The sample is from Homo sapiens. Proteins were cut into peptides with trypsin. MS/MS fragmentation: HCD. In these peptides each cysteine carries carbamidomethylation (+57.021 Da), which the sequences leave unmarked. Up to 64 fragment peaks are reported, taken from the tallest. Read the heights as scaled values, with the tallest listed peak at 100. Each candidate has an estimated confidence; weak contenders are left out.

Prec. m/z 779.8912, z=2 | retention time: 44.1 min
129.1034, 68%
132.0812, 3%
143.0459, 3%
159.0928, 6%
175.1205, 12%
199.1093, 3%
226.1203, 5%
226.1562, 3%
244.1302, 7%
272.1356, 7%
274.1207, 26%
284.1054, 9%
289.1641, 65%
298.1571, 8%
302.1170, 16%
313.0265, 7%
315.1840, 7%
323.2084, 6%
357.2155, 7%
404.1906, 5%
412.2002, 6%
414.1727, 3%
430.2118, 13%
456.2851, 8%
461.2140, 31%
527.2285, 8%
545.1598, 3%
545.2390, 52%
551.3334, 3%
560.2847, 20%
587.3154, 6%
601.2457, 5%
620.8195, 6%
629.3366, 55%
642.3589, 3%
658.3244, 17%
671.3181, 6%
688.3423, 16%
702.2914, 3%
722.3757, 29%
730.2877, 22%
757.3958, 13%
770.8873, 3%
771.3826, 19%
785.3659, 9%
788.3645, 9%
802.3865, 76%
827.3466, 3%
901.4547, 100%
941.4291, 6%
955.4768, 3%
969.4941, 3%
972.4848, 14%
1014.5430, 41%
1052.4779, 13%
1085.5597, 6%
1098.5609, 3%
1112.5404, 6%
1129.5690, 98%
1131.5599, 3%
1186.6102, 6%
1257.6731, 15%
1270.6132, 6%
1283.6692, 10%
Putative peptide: DWKDIVNQVGDNR - 0.99
PTMs: none; Molecular formula: C66H103N21O23; Monoisotopic mass: 1557.7536 Da; Precursor error: +9.2 ppm; Share of listed intensity explained: 78%; Cleavages seen: 12 of 12; Measured neutral mass: 1557.768 Da
Fragment matches:
mz,ion
159.09,imm. W
175.12,y1
244.13,int(KD)
272.14,y2-NH3
274.12,a2
284.11,b2-H2O
289.16,y2
302.12,b2
315.18,int(WK)
357.22,int(KDI)
404.19,y3
412.20,b3-H2O
430.21,b3
456.29,int(KDIV)
461.21,y4
527.23,b4-H2O
545.24,b4
560.28,y5
620.82,y11-NH3²⁺
629.34,y11²⁺
658.32,b5
671.32,y6-NH3
688.34,y6
722.38,y12²⁺
757.40,b6
770.89,precursor-H2O²⁺
771.38,precursor-NH3²⁺
785.37,y7-NH3
802.39,y7
901.45,y8
1014.54,y9
1098.56,b9
1112.54,y10-NH3
1129.57,y10
1257.67,y11
1270.61,b11